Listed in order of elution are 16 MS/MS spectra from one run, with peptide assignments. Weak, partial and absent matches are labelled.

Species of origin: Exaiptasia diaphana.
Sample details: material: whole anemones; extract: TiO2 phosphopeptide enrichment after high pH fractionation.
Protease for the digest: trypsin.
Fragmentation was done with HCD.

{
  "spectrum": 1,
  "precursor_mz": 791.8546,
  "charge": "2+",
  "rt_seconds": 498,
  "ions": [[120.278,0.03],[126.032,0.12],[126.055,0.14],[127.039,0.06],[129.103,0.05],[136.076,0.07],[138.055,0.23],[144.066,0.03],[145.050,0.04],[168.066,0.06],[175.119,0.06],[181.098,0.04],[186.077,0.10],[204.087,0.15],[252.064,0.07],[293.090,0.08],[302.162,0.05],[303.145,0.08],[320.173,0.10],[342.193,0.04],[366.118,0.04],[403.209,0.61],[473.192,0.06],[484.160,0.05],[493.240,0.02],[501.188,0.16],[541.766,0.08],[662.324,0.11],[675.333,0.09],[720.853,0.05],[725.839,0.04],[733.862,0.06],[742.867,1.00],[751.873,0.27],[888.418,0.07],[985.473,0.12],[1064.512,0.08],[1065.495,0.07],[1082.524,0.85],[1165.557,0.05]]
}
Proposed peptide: YRT[Phospho]PPPEGSQQSR (very strong)
Modifications: phosphorylation on T3
Precursor error: +0.6 ppm
Order not fixed by the main ion series: Y1-R2, P6-E7, G8-S12
Peak assignments: 175.119 y1 | 662.324 y6 | 888.418 y8 | 985.473 y9 | 493.240 y9^2 | 1082.524 y10 | 541.766 y10^2 | 320.173 b2 | 501.188 b3 | 1064.512 y10-H2O | 1065.495 y10-NH3 | 1165.557 y11-H3PO4 | 302.162 b2-H2O | 303.145 b2-NH3 | 403.209 b3-H3PO4 | 484.160 b3-NH3 | 473.192 a3 | 742.867 p-H3PO4^2 | 136.076 immonium Y

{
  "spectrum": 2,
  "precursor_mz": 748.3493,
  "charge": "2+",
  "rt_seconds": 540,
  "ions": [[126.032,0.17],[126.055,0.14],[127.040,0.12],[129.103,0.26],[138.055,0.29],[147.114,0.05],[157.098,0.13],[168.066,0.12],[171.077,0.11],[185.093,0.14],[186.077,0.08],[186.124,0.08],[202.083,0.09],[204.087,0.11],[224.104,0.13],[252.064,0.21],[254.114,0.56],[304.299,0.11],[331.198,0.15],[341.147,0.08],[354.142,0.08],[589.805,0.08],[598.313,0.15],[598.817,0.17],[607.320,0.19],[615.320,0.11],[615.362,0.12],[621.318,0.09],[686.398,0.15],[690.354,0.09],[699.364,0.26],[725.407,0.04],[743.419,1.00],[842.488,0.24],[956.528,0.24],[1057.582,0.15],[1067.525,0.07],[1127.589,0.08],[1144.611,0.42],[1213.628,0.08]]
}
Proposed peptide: SPS[Phospho]STNVGAGRAPSK (strong)
Modifications: phosphorylation on S3
Precursor error: +0.8 ppm
Order not fixed by the main ion series: S1-P2, G10-A12, P13-S14
Peak assignments: 147.114 y1 | 331.198 y3 | 615.362 y6 | 686.398 y7 | 743.419 y8 | 842.488 y9 | 956.528 y10 | 1057.582 y11 | 1144.611 y12 | 185.093 b2 | 129.103 y1-H2O | 725.407 y8-H2O | 1127.589 y12-NH3 | 1213.628 y13-H3PO4 | 607.320 y13-H3PO4^2 | 254.114 b3-H3PO4 | 341.147 b4-H3PO4 | 1067.525 b12-H3PO4 | 157.098 a2 | 699.364 p-H3PO4^2

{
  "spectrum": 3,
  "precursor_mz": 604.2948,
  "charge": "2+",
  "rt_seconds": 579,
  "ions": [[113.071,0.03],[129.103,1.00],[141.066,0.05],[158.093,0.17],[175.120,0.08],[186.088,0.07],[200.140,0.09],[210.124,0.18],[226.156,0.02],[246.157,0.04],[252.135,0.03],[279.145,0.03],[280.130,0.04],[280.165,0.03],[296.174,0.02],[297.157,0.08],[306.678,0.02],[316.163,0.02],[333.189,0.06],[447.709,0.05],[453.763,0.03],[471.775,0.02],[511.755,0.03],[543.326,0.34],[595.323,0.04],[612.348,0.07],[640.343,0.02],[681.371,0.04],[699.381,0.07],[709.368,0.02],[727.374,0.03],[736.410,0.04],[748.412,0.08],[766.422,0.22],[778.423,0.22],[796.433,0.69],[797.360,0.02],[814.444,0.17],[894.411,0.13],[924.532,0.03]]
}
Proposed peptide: NAKPSS[Phospho]PLSAR (very strong)
Modifications: phosphorylation on S6
Precursor error: -0.6 ppm
Order not fixed by the main ion series: N1-A2, S5-S6, P7-L8
Peak assignments: 175.120 y1 | 246.157 y2 | 333.189 y3 | 543.326 y5 | 797.360 y7 | 894.411 y8 | 447.709 y8^2 | 511.755 y9^2 | 186.088 b2 | 316.163 y3-NH3 | 612.348 y6-H3PO4 | 306.678 y6-H3PO4^2 | 699.381 y7-H3PO4 | 796.433 y8-H3PO4 | 924.532 y9-H3PO4 | 296.174 b3-H2O | 297.157 b3-NH3 | 158.093 a2 | 200.140 int AK | 226.156 int KP

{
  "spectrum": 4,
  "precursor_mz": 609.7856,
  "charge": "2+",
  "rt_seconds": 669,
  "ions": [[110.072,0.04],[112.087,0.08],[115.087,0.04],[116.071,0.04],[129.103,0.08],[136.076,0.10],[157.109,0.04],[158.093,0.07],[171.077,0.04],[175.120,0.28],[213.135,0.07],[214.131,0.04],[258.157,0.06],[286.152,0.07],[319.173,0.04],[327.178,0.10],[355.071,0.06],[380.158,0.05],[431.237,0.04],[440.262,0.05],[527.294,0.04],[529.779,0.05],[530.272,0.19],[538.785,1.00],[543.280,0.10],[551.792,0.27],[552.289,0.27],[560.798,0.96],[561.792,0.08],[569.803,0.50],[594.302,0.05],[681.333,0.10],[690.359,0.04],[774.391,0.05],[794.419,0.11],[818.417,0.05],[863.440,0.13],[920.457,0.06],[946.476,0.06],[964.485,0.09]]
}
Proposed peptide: RTS[Phospho]LSYQQR (very strong)
Modifications: phosphorylation on S3
Precursor error: +1.0 ppm
Order not fixed by the main ion series: R1-T2
Peak assignments: 175.120 y1 | 431.237 y3 | 594.302 y4 | 681.333 y5 | 794.419 y6 | 258.157 b2 | 157.109 y1-H2O | 158.093 y1-NH3 | 286.152 y2-NH3 | 863.440 y7-H3PO4 | 964.485 y8-H3PO4 | 327.178 b3-H3PO4 | 440.262 b4-H3PO4 | 527.294 b5-H3PO4 | 690.359 b6-H3PO4 | 818.417 b7-H3PO4 | 946.476 b8-H3PO4 | 560.798 p-H3PO4^2 | 112.087 immonium R-NH3 | 136.076 immonium Y

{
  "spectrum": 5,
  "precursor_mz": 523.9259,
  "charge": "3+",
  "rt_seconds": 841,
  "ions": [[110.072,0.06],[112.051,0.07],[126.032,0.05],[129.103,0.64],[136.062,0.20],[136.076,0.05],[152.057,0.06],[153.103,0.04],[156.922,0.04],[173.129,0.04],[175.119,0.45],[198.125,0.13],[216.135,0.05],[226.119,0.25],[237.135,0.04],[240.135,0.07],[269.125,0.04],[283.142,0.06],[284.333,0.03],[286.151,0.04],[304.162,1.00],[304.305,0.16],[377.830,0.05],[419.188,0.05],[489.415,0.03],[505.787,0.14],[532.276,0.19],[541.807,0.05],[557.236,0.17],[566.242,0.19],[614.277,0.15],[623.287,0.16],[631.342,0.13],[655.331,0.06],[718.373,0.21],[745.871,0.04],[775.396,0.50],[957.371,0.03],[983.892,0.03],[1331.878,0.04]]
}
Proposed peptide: KSS[Phospho]LGNKGSVLDER (strong); or KS[Phospho]SLGNKGSVLDER (very weak)
Modifications: phosphorylation on S3
Precursor error: -0.1 ppm
Order not fixed by the main ion series: K1-S2, S3-K7
Peak assignments for the leading candidate: 175.119 y1 | 304.162 y2 | 419.188 y3 | 532.276 y4 | 631.342 y5 | 718.373 y6 | 775.396 y7 | 216.135 b2 | 286.151 y2-H2O | 198.125 b2-H2O

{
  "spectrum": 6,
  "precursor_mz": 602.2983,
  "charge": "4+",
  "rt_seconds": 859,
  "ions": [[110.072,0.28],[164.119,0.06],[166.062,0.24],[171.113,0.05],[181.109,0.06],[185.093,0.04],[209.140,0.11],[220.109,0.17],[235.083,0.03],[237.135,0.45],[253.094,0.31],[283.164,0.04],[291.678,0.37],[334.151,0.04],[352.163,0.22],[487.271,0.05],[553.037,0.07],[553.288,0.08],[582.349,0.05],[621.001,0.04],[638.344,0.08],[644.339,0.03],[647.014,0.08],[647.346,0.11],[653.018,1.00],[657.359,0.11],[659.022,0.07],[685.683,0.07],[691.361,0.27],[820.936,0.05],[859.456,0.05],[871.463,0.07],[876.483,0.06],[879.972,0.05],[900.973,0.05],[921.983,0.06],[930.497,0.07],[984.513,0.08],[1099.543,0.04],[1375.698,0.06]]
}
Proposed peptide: VHDPTTTSRPVSGPPQS[Phospho]PPRGR (strong)
Modifications: phosphorylation on S17
Precursor error: +1.6 ppm
Order not fixed by the main ion series: V1-H2, P4-Q16, P18-R22
Peak assignments: 582.349 y5 | 291.678 y5^2 | 685.683 y19^3 | 237.135 b2 | 352.163 b3 | 553.288 b16^3 | 283.164 y5-NH3^2 | 876.483 y8-H3PO4 | 487.271 y9-H3PO4^2 | 657.359 y13-H3PO4^2 | 879.972 y17-H3PO4^2 | 930.497 y18-H3PO4^2 | 334.151 b3-H2O | 209.140 a2 | 644.339 int PTTTSR | 110.072 immonium H

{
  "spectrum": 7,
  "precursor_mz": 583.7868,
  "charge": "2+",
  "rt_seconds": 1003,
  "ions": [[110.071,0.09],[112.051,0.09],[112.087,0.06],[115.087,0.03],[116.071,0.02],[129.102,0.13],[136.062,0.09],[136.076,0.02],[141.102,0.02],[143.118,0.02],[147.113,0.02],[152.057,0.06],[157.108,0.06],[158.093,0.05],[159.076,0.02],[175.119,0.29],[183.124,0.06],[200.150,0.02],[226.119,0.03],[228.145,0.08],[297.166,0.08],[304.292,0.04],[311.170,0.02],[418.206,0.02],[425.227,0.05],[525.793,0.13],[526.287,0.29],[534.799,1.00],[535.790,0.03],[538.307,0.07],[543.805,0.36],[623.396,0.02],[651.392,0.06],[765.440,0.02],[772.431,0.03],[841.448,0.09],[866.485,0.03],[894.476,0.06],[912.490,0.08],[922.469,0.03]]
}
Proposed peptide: RAS[Phospho]QILNER (very strong)
Modifications: phosphorylation on S3
Precursor error: -1.2 ppm
Order not fixed by the main ion series: R1-A2, Q4-L6, N7-E8
Peak assignments: 175.119 y1 | 418.206 y3 | 772.431 y6 | 228.145 b2 | 157.108 y1-H2O | 158.093 y1-NH3 | 841.448 y7-H3PO4 | 912.490 y8-H3PO4 | 297.166 b3-H3PO4 | 425.227 b4-H3PO4 | 538.307 b5-H3PO4 | 651.392 b6-H3PO4 | 765.440 b7-H3PO4 | 894.476 b8-H3PO4 | 200.150 a2 | 534.799 p-H3PO4^2 | 112.087 immonium R-NH3

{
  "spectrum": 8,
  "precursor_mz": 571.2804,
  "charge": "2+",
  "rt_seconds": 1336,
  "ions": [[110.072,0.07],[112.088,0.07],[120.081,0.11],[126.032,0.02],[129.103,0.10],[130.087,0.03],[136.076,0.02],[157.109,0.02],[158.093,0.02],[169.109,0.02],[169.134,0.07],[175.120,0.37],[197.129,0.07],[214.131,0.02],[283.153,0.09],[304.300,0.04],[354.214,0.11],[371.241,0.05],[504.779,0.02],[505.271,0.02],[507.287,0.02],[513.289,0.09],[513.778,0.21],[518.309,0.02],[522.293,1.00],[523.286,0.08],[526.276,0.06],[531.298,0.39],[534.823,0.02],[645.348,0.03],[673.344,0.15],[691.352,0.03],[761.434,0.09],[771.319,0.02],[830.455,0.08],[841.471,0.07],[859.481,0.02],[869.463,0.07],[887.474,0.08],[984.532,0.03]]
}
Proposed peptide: RGS[Phospho]GSVFPVR (very strong)
Modifications: phosphorylation on S3
Precursor error: +1.9 ppm
Order not fixed by the main ion series: R1-G2, G4-V6, P8-V9
Peak assignments: 175.120 y1 | 371.241 y3 | 518.309 y4 | 761.434 y7 | 214.131 b2 | 771.319 b7 | 157.109 y1-H2O | 158.093 y1-NH3 | 354.214 y3-NH3 | 830.455 y8-H3PO4 | 887.474 y9-H3PO4 | 283.153 b3-H3PO4 | 526.276 b6-H3PO4 | 673.344 b7-H3PO4 | 869.463 b9-H3PO4 | 522.293 p-H3PO4^2 | 169.134 int PV-CO | 197.129 int PV | 112.088 immonium R-NH3 | 120.081 immonium F

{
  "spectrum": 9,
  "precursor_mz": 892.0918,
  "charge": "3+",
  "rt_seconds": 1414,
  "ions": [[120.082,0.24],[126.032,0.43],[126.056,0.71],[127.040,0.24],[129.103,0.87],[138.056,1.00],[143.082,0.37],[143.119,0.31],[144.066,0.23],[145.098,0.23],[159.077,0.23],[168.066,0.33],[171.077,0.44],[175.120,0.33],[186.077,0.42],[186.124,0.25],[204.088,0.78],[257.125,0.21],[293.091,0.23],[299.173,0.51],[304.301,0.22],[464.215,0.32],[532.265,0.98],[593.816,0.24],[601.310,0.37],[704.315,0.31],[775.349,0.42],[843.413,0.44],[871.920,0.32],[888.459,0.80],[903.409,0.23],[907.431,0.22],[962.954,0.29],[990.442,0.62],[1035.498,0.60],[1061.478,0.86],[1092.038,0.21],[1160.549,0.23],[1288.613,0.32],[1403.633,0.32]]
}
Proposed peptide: ASEGFIGAQAGPGKDQVASQAGDHYGR (very strong)
Modifications: none
Precursor error: +0.2 ppm
Order not fixed by the main ion series: A1-S2, E3-F5, G7-Q9, P12-K14, G22-D23, H24-G26
Peak assignments: 175.120 y1 | 532.265 y4 | 704.315 y6 | 775.349 y7 | 903.409 y8 | 990.442 y9 | 1061.478 y10 | 1160.549 y11 | 1288.613 y12 | 1403.633 y13 | 843.413 y16^2 | 871.920 y17^2 | 907.431 y18^2 | 1035.498 y21^2 | 1092.038 y22^2 | 159.077 b2 | 962.954 y19-NH3^2 | 186.124 int GK | 257.125 int GAQ | 299.173 int QVA | 120.082 immonium F

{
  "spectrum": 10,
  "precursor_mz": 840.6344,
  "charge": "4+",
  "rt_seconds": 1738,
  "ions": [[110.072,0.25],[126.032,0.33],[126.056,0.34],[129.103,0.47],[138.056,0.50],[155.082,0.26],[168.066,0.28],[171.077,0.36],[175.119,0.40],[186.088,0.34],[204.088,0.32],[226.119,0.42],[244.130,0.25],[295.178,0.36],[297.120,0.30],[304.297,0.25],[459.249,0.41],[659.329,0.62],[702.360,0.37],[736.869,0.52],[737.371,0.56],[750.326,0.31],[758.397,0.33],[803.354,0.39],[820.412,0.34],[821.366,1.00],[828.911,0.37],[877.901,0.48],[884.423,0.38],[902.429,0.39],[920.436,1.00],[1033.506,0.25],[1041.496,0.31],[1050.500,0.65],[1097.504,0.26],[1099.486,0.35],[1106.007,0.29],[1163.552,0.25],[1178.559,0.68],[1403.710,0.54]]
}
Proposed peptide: DKTSSSGSAVIEGQEEPSS[Phospho]PKQEYVAEHFR (very strong)
Modifications: phosphorylation on S19
Precursor error: +2.8 ppm
Order not fixed by the main ion series: D1-K2, T3-S8, I11-E12, G13-E16, P17-S19, P20-K21, E23-Y24, A26-E27, H28-F29
Peak assignments: 175.119 y1 | 459.249 y3 | 659.329 y5 | 758.397 y6 | 1050.500 y8 | 1178.559 y9 | 1403.710 y11 | 702.360 y11^2 | 877.901 y14^2 | 1099.486 y18^2 | 244.130 b2 | 750.326 b8 | 821.366 b9 | 920.436 b10 | 736.869 y12-H3PO4^2 | 828.911 y14-H3PO4^2 | 226.119 b2-H2O | 902.429 b10-H2O | 186.088 int GQ | 110.072 immonium H | 737.371 y12-H3PO4^2 isotope

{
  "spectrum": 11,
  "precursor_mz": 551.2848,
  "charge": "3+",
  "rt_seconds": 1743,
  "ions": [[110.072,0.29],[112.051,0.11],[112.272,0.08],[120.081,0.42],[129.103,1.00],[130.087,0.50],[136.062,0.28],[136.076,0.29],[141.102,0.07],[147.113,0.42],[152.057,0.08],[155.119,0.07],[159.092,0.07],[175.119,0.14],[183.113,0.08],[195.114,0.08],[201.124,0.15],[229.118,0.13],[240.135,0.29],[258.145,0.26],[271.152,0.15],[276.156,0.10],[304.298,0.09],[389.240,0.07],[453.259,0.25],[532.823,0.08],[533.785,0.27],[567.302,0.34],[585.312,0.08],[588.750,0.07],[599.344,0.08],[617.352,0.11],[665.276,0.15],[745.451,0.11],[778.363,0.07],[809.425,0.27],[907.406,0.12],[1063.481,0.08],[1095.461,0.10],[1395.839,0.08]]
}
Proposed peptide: RNS[Phospho]LNLEKEVLEK (very strong)
Modifications: phosphorylation on S3
Precursor error: -1.0 ppm
Order not fixed by the main ion series: R1-N2, S3-N5, E9-V10
Peak assignments: 147.113 y1 | 276.156 y2 | 389.240 y3 | 617.352 y5 | 745.451 y6 | 271.152 b2 | 665.276 b5 | 778.363 b6 | 907.406 b7 | 129.103 y1-H2O | 130.087 y1-NH3 | 258.145 y2-H2O | 599.344 y5-H2O | 453.259 b4-H3PO4 | 567.302 b5-H3PO4 | 809.425 b7-H3PO4 | 533.785 b9-H3PO4^2 | 201.124 int EV-CO | 229.118 int EV

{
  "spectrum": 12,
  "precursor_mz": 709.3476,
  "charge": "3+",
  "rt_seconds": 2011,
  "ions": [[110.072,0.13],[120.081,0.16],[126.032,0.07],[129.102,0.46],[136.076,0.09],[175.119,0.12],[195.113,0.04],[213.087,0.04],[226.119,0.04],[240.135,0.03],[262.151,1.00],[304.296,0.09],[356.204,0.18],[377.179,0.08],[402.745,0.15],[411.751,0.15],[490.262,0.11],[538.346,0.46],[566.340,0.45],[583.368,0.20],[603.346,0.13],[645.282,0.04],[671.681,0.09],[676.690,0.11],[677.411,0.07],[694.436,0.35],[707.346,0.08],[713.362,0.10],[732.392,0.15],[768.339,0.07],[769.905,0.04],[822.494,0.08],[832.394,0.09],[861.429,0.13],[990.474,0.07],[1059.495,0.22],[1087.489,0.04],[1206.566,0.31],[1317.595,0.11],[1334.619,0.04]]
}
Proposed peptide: RAAGPIKQFS[Phospho]EEEILDSR (very strong)
Modifications: phosphorylation on S10
Precursor error: +0.2 ppm
Order not fixed by the main ion series: R1-G4, P5-I6, F9-S10
Peak assignments: 175.119 y1 | 262.151 y2 | 377.179 y3 | 490.262 y4 | 603.346 y5 | 732.392 y6 | 861.429 y7 | 990.474 y8 | 356.204 b4 | 566.340 b6 | 694.436 b7 | 822.494 b8 | 411.751 b8^2 | 1059.495 y9-H3PO4 | 1206.566 y10-H3PO4 | 1334.619 y11-H3PO4 | 677.411 b7-NH3 | 402.745 b8-H2O^2 | 713.362 b13-H3PO4^2 | 769.905 b14-H3PO4^2 | 538.346 a6 | 676.690 p-H3PO4^3 | 226.119 int AGP | 120.081 immonium F

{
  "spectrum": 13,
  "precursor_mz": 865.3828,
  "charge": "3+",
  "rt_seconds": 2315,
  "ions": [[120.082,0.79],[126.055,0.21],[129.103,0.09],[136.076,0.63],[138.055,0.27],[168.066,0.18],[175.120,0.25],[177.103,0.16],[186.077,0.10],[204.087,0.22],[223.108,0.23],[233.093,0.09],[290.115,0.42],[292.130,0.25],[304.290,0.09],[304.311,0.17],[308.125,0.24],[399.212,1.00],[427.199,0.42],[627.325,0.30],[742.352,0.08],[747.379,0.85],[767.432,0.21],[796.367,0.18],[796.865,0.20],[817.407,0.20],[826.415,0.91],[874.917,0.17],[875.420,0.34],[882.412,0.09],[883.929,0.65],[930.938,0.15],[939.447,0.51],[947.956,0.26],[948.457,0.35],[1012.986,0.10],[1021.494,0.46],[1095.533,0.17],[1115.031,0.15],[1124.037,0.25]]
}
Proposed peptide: YSGFFQDGTPLTGSRAS[Phospho]DLDHSR (moderate); or YSGFFQDGTPLTGS[Phospho]RASDLDHSR (very weak); or YSGFFQDGTPLT[Phospho]GSRASDLDHSR (very weak)
Peak assignments for the leading candidate: 175.120 y1 | 399.212 y3 | 627.325 y5 | 742.352 y6 | 796.367 y14^2 | 308.125 b3 | 882.412 y8-H3PO4 | 747.379 y14-H3PO4^2 | 826.415 y16-H3PO4^2 | 883.929 y17-H3PO4^2 | 947.956 y18-H3PO4^2 | 1021.494 y19-H3PO4^2 | 233.093 b2-H2O | 290.115 b3-H2O | 223.108 a2 | 292.130 int SGF | 120.082 immonium F | 136.076 immonium Y | 796.865 y14^2 isotope | 948.457 y18-H3PO4^2 isotope

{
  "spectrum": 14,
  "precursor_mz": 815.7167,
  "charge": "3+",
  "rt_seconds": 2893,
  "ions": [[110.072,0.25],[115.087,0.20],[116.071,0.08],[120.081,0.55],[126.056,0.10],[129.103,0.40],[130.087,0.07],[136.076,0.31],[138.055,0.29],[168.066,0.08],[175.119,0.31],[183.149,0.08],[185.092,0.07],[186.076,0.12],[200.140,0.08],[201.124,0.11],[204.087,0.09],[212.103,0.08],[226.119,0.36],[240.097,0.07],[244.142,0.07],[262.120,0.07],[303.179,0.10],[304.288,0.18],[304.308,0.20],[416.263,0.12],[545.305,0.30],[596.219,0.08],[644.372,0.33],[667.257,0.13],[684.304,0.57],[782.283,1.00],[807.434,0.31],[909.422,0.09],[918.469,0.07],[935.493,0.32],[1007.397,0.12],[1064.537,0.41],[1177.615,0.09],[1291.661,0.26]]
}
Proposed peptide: RSS[Phospho]NAADPQFNLEQYVELQR (moderate); or RS[Phospho]SNAADPQFNLEQYVELQR (very weak)
Peak assignments for the leading candidate: 175.119 y1 | 303.179 y2 | 416.263 y3 | 545.305 y4 | 644.372 y5 | 807.434 y6 | 935.493 y7 | 1064.537 y8 | 1177.615 y9 | 1291.661 y10 | 244.142 b2 | 596.219 b5 | 667.257 b6 | 782.283 b7 | 1007.397 b9 | 918.469 y7-NH3 | 684.304 b7-H3PO4 | 909.422 b9-H3PO4 | 226.119 int PQ | 262.120 int FN | 120.081 immonium F | 136.076 immonium Y

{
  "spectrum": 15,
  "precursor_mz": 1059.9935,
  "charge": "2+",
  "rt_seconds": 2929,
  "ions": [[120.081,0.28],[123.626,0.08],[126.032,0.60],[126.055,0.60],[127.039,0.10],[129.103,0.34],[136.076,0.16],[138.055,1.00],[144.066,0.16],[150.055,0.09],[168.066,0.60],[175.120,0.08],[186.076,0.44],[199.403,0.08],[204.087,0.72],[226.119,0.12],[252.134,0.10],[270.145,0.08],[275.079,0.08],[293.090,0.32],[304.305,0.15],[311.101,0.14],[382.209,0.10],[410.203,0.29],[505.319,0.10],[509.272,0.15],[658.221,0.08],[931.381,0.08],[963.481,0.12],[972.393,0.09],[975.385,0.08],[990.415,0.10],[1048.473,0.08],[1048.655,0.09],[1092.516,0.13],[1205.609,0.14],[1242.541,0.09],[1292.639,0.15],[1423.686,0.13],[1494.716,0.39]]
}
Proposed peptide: S[Phospho]VTGTVAMSLEEEAEMVKK (strong)
Modifications: phosphorylation on S1
Precursor error: +4.7 ppm
Order not fixed by the main ion series: S1-V6, E12-E15, M16-K19
Peak assignments: 505.319 y4 | 963.481 y8 | 1092.516 y9 | 1205.609 y10 | 1292.639 y11 | 1423.686 y12 | 1494.716 y13 | 129.103 y1-H2O | 270.145 b3-H3PO4

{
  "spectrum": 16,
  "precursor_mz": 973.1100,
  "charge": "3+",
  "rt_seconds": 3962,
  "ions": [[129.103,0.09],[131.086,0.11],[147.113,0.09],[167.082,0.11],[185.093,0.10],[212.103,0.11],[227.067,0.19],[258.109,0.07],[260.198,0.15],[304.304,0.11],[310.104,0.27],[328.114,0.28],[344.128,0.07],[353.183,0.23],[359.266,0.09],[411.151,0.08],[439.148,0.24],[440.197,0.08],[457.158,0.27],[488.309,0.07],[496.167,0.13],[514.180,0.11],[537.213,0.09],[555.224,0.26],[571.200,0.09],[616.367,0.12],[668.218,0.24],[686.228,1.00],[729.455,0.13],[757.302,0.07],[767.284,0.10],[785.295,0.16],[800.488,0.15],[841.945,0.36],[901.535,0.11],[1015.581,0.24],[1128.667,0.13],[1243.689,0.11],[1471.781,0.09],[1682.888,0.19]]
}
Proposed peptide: [Acetyl]-S[Phospho]DTEGGDVPSPAPGGPMDINTALQEVLK (moderate); or [Acetyl]-SDT[Phospho]EGGDVPSPAPGGPMDINTALQEVLK (very weak)
Peak assignments for the leading candidate: 147.113 y1 | 260.198 y2 | 359.266 y3 | 488.309 y4 | 616.367 y5 | 729.455 y6 | 800.488 y7 | 901.535 y8 | 1015.581 y9 | 1128.667 y10 | 1243.689 y11 | 1471.781 y13 | 1682.888 y16 | 841.945 y16^2 | 129.103 y1-H2O | 227.067 b2-H3PO4 | 328.114 b3-H3PO4 | 457.158 b4-H3PO4 | 514.180 b5-H3PO4 | 571.200 b6-H3PO4 | 686.228 b7-H3PO4 | 785.295 b8-H3PO4 | 167.082 int PS-H2O | 185.093 int PS | 212.103 int PGG | 258.109 int QE | 344.128 int PMD | 353.183 int PSPA | 440.197 int PGGPM | 555.224 int PGGPMD